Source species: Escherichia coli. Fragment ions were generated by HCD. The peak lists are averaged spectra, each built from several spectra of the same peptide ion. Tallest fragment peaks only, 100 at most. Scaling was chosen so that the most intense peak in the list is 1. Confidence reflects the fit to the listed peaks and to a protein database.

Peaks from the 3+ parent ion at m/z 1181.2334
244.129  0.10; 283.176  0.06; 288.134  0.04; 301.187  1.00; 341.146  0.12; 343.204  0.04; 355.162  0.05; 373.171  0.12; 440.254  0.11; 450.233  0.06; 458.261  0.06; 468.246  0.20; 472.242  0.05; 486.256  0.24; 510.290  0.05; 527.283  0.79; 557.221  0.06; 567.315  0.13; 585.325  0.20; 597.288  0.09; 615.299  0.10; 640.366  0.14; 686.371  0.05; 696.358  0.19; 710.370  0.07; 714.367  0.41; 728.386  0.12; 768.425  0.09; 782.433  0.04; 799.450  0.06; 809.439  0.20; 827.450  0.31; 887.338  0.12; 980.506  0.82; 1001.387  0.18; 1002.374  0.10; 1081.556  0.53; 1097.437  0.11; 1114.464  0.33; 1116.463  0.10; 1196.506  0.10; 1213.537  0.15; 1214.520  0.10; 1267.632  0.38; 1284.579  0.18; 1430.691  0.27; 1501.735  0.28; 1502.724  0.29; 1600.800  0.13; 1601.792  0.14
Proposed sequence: GSVELVEIPTN(+0.98)DETNDNIVAYWTPDQLPEPGK
Reliability: unlikely, 35%
Competing matches: GSVELVEIPTNDETN(+0.98)DNIVAYWTPDQLPEPGK [unlikely, 35%]; GSVELVEIPTNDETNDN(+0.98)IVAYWTPDQLPEPGK [unlikely, 30%]
Protein: Glucans biosynthesis protein G (mdoG, P33136)
Peak annotations (first sequence): 301.187 = y3, 980.506 = y9, 527.283 = y5, 1081.556 = y10, 714.367 = b7, 1267.632 = y11, 827.450 = b8, 1502.724 = y13 M+1, 1501.735 = y13, 1430.691 = y12, 486.256 = b5, 809.439 = b8-H2O, 585.325 = b6, 468.246 = b5-H2O, 696.358 = b7-H2O, 1601.792 = y14 M+1, 640.366 = y6, 1600.800 = y14, 567.315 = b6-H2O, 373.171 = b4, 341.146 = int PDQ, 244.129 = b3, 768.425 = y7, 799.450 = a8, 458.261 = a5, 283.176 = y3-H2O, 355.162 = b4-H2O, 686.371 = a7, 288.134 = int WT